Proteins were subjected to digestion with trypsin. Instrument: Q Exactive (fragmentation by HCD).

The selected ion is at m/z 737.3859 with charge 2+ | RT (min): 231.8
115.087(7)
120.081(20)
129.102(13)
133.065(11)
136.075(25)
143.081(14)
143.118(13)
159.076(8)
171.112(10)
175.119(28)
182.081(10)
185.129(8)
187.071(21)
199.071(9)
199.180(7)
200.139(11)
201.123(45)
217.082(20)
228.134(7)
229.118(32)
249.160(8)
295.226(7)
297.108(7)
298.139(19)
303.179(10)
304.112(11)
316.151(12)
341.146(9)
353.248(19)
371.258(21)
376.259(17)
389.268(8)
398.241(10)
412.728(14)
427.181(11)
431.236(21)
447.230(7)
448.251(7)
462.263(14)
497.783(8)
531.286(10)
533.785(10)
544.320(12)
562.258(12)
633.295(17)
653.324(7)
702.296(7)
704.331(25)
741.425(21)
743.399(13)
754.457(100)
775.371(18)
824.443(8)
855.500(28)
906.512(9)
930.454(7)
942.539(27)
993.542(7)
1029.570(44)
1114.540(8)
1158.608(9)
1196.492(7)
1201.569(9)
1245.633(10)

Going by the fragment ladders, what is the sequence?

Precursor m/z 737.3859 at 2+ works out to 1472.757 Da neutral mass.

y series read C-terminus first; origin at water plus a proton (19.018):
y1 175.119: +156.101 = R
y2 303.179: +128.060 = Q
y3 431.236: +128.057 = Q
y4 544.320: +113.084 = L/I
y6 754.457: +210.137 = a gap that may be L/I + P (this step gives no order)
y7 855.500: +101.043 = T
y8 942.539: +87.039 = S
y9 1029.570: +87.031 = S
y10 1158.608: +129.038 = E
y11 1245.633: +87.025 = S
Between the last y ion and the whole peptide (MH+): 228.13 = a gap, not read here

b ladder from the N-terminus, baseline proton = 1.007:
b2 229.118: +228.111 = a gap that may be D + L/I, or E + V, or M + P (this step gives no order)
b3 316.151: +87.033 = S

Sequence with mass gaps: <gap 228.111>SESST<gap 210.137>LQQR. Mass does not tell L from I, so L stands for either.

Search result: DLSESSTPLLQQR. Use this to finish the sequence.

228.111 Da is DL, whose residues add up to 228.111.
210.137 Da is PL, whose residues add up to 210.137.
Peptide mass: 1472.747 Da (calculated).

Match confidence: highly likely
Annotation:
  175.119 y1
  199.071 int SE-18
  201.123 a2
  217.082 int SE
  229.118 b2
  298.139 b3-18
  303.179 y2
  304.112 int SES
  316.151 b3
  427.181 b4-18
  431.236 y3
  544.320 y4
  702.296 b7-18
  754.457 y6
  855.500 y7
  942.539 y8
  1029.570 y9
  1158.608 y10
  1245.633 y11